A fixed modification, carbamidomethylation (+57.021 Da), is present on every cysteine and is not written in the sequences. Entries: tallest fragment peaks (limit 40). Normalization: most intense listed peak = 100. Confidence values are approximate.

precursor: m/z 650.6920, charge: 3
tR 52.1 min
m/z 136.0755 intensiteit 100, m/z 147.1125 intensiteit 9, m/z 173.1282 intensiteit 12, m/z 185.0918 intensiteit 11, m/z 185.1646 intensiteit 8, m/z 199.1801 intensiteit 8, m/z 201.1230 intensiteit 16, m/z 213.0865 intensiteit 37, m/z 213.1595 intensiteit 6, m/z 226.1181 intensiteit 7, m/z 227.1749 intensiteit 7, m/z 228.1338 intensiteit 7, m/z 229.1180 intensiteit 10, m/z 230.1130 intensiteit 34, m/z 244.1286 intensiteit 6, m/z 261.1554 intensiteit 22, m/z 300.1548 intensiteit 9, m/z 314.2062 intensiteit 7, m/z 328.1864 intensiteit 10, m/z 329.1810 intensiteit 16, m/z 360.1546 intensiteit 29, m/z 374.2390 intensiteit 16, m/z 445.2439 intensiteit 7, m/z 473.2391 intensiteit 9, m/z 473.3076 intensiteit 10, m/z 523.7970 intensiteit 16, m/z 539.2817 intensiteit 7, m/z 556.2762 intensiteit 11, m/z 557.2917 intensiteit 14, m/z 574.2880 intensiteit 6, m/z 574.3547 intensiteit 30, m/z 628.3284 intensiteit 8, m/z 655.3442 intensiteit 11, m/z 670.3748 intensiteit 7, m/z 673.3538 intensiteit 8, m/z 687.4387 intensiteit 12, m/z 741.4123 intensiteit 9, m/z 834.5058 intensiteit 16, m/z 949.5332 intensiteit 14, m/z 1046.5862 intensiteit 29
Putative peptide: TQVLDIAYPDFITVLNK
Est. probability: 99%
Modified residues: none; Elemental formula: C91H144N20O27; Theoretical neutral mass: 1949.0510 Da; Precursor mass error: +1.6 ppm; Bond coverage: 14 of 16; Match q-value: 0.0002; Species: Acetivibrio thermocellus; Precursor neutral mass: 1949.054 Da; Order not fixed by the main ion series: T1-Q2, L4-D5
Peaks accounted for: 147.1125 y1, 261.1554 y2, 374.2390 y3, 473.3076 y4, 574.3547 y5, 687.4387 y6, 834.5058 y7, 949.5332 y8, 1046.5862 y9, 523.7970 y9++, 230.1130 b2, 329.1810 b3, 557.2917 b5, 670.3748 b6, 741.4123 b7, 244.1286 y2-NH3, 213.0865 b2-NH3, 539.2817 b5-H2O, 173.1282 internal TV-CO, 185.1646 internal VL-CO, 201.1230 internal TV, 213.1595 internal VL, 228.1338 internal QV, 229.1180 internal LD, 300.1548 internal DIA, 314.2062 internal ITV, 328.1864 internal VLD, 360.1546 internal PDF, 445.2439 internal IAYP, 473.2391 internal PDFI, 574.2880 internal PDFIT, 673.3538 internal PDFITV, 136.0755 immonium Y

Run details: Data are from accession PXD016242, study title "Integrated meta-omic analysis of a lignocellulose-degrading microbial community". Sample details: organism: SEM1b microbial consortium (Ruminiclostridium thermocellum, Coprothermobacter proteolyticus, Methanothermobacter thermautotrophicus and others); material: cells from culture; medium: spruce cellulose medium; time: 18 h. The proteins were cleaved with trypsin. Tandem mass spectra were obtained on Q Exactive by means of HCD fragmentation.